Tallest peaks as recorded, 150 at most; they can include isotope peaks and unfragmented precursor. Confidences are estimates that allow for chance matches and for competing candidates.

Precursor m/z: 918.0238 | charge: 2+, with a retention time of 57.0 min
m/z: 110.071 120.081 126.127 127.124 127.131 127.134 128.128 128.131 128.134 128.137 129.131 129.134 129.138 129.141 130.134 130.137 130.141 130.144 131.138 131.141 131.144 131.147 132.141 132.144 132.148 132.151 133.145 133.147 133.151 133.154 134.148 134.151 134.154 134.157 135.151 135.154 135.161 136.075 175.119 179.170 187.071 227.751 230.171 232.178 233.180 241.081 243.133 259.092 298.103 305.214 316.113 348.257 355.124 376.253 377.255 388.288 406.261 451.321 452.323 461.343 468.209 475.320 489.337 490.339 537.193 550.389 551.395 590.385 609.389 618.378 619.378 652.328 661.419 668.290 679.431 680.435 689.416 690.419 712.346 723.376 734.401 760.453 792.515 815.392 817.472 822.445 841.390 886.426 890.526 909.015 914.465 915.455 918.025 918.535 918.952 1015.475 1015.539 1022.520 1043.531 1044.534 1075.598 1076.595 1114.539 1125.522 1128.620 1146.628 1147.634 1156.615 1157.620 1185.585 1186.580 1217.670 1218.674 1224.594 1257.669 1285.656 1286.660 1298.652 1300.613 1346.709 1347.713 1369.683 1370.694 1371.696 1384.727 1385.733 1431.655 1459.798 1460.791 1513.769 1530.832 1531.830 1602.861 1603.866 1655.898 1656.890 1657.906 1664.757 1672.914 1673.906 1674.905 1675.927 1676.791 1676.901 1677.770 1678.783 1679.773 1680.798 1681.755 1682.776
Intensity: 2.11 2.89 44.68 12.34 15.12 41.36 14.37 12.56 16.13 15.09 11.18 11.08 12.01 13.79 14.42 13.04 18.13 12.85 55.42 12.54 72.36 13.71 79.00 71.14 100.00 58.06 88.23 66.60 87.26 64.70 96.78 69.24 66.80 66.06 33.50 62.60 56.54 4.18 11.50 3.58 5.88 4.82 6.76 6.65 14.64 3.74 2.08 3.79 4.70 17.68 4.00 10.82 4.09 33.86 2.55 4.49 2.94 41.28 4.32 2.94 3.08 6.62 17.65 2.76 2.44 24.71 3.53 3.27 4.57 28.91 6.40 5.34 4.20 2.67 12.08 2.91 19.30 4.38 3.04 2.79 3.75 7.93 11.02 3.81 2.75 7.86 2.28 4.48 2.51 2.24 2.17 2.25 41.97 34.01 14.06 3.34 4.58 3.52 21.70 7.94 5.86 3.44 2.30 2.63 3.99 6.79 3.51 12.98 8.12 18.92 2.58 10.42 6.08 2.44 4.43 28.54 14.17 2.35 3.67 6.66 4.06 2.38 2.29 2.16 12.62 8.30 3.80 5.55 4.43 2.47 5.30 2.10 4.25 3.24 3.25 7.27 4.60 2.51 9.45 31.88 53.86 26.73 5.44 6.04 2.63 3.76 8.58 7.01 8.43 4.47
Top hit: [TMTpro]-ALEAAN[Ammonia-loss]GELEVK[TMTpro]
Estimated probability: 0.70
Observed mass: 1834.033 Da
Peaks accounted for:
  132.148 reporter ion
  134.148 reporter ion
  133.145 reporter ion
  133.151 reporter ion
  132.141 reporter ion
  131.144 reporter ion
  132.144 reporter ion
  134.151 reporter ion
  134.154 reporter ion
  133.147 reporter ion
  134.157 reporter ion
  133.154 reporter ion
  135.154 reporter ion
  132.151 reporter ion
  135.161 reporter ion
  131.138 reporter ion
  126.127 reporter ion
  918.025 prec²⁺
  127.134 reporter ion
  451.321 y(1)
  376.253 b(1)
  135.151 reporter ion
  618.378 b(3)
  1285.656 b(10)
  550.389 y(2)
  1043.531 b(8)
  689.416 b(4)
  130.141 reporter ion
  305.214 whole tag
  489.337 b(2)
  128.134 reporter ion
  127.131 reporter ion
  128.137 reporter ion
  130.134 reporter ion
  128.128 reporter ion
  1286.660 b(10) 13C
  129.141 reporter ion
  131.147 reporter ion
  130.137 reporter ion
  1156.615 b(9)
  130.144 reporter ion
  1384.727 b(11)
  128.131 reporter ion
  131.141 reporter ion
  127.124 reporter ion
  679.431 y(3)
  129.138 reporter ion
  129.131 reporter ion
  129.134 reporter ion
  792.515 y(4)
  348.257 a(1)
  1217.670 y(9)
  1385.733 b(11) 13C
  1157.620 b(9) 13C
  1044.534 b(8) 13C
  760.453 b(5)
  1146.628 y(8)
  1346.709 y(10)
  619.378 b(3) 13C
  1218.674 y(9) 13C
  187.071 internal GE
  1075.598 y(7)
  1459.798 y(11)
  1015.539 a(8)
  1460.791 y(11) 13C
  1257.669 a(10)
  690.419 b(4) 13C
  452.323 y(1) 13C
  661.419 y(3)-H2O
  355.124 internal AN[Ammonia-loss]GE
  1347.713 y(10) 13C
  1128.620 y(8)-H2O
  551.395 y(2) 13C
  1147.634 y(8) 13C
  1076.595 y(7) 13C
  590.385 a(3)
  461.343 a(2)
  680.435 y(3) 13C
  490.339 b(2) 13C
  377.255 b(1) 13C
  909.015 prec-H2O²⁺
  243.133 internal LE

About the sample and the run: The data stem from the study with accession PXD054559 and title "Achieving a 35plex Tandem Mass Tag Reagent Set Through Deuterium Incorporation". Source species: Homo sapiens. Recorded for this sample: material: cells. The peptides come from proteins digested with trypsin. Note that fragmentation was by HCD.